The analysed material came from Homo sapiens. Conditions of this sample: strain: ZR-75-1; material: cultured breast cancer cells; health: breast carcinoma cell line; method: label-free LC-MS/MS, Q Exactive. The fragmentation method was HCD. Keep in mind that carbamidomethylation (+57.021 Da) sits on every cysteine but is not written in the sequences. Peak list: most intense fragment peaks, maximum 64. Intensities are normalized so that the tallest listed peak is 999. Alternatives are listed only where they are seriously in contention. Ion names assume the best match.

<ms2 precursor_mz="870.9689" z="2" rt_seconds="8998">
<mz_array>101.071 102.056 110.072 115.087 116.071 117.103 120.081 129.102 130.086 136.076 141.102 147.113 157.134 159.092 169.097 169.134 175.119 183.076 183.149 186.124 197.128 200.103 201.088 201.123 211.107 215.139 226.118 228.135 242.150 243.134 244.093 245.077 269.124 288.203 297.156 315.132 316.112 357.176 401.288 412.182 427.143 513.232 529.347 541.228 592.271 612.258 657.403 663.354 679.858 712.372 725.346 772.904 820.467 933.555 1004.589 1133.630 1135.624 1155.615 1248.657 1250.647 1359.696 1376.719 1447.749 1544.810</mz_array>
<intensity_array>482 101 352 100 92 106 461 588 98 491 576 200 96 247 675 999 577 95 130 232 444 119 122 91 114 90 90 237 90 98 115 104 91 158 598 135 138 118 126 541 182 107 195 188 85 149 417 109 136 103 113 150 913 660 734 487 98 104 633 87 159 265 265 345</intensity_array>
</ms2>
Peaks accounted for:
- Imm-Q, 101.071
- Imm-E, 102.056
- Imm-Y, 136.076
- internal-PA-CO, 141.102
- internal-PA, 169.097
- a2, 169.134
- y1, 175.119
- internal-EA-H2O, 183.076
- b2, 197.128
- internal-AQ, 200.103
- internal-EA, 201.088
- internal-QL, 242.150
- internal-QD, 244.093
- internal-DE, 245.077
- y2, 288.203
- internal-PAQ, 297.156
- internal-AQD, 315.132
- internal-DEA, 316.112
- y3, 401.288
- internal-PAQD, 412.182
- y4, 529.347
- internal-PAQDE, 541.228
- internal-PAQDEA, 612.258
- y5, 657.403
- y11-H2O²⁺, 679.858
- y13²⁺, 772.904
- y6, 820.467
- y7, 933.555
- y8, 1004.589
- y9, 1133.630
- y10, 1248.657
- y11-NH3, 1359.696
- y11, 1376.719
- y12, 1447.749
- y13, 1544.810
Matches:
- PVPAQDEALYQQLLR: 99%
PTMs: none | Chemical formula: C78H125N21O24 | Precursor error: +1.5 ppm | Explained intensity: 73%